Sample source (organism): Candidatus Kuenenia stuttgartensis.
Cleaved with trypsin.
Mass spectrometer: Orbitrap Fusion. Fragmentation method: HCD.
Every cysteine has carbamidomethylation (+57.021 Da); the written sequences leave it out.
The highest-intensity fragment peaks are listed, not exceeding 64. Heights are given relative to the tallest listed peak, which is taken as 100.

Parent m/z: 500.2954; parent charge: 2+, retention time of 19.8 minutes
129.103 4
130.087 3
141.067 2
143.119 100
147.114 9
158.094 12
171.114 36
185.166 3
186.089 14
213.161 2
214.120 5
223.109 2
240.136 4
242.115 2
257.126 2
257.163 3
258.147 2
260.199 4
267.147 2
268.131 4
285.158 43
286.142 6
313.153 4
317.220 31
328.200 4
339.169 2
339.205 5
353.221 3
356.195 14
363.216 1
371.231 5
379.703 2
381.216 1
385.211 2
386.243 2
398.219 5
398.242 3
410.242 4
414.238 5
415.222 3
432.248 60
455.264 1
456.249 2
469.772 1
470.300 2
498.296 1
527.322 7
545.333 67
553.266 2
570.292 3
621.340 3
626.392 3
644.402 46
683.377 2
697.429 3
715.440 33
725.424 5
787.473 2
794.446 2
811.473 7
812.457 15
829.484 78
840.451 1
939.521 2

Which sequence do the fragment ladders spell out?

Given a precursor m/z of 500.2954 and a charge of 2+, the neutral mass equals 998.576 Da.

The y ladder begins at 19.018 (water plus a proton) and is read from the C-terminus:
y1 147.114: +128.096 = K
y2 260.199: +113.085 = L/I
y3 317.220: +57.021 = G
y4 432.248: +115.028 = a mass that would fit D
y5 545.333: +113.085 = L/I
y6 644.402: +99.069 = V
y7 715.440: +71.038 = A
y8 829.484: +114.044 = N
Subtracting the last y ion from MH+: 170.10 = perhaps A + V, or G + L/I (order unknown)

The b series is read from the N-terminus and starts from a proton (1.007):
b2 171.114: +170.107 = perhaps A + V, or G + L/I (order unknown)
b3 285.158: +114.044 = N
b4 356.195: +71.037 = A
b5 455.264: +99.069 = V
b7 683.377: +228.113 = perhaps D + L/I, or E + V, or M + P (order unknown)
Final b -> MH+ less water: 298.20 = a gap, not read here

Result: <170.107>NAVL<115.028>GLK, incomplete where a mass is shown. Mass does not tell L from I, so L stands for either.

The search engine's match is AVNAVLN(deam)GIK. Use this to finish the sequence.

AV weighs 170.106, for the gap of 170.107.
N(deam) weighs 115.027, for the gap of 115.028.
Total: 998.576 Da calculated, 998.576 Da from the precursor.

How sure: 0.99
Fragment annotation:
| m/z | ion |
|---|---|
| 129.103 | y1-18 |
| 130.087 | y1-17 |
| 143.119 | a2 |
| 147.114 | y1 |
| 158.094 | int. NA-28 |
| 171.114 | b2 |
| 185.166 | int. VL-28 |
| 186.089 | int. NA |
| 213.161 | int. VL |
| 214.120 | int. VN |
| 257.163 | a3 |
| 260.199 | y2 |
| 267.147 | b3-18 |
| 268.131 | b3-17 |
| 285.158 | b3 |
| 286.142 | int. LN(deam)G |
| 317.220 | y3 |
| 328.200 | a4 |
| 339.169 | b4-17 |
| 356.195 | b4 |
| 385.211 | int. VLN(deam)G |
| 398.242 | int. NAVL |
| 414.238 | y4-18 |
| 415.222 | y4-17 |
| 432.248 | y4 |
| 455.264 | b5 |
| 545.333 | y5 |
| 644.402 | y6 |
| 683.377 | b7 |
| 715.440 | y7 |
| 812.457 | y8-17 |
| 829.484 | y8 |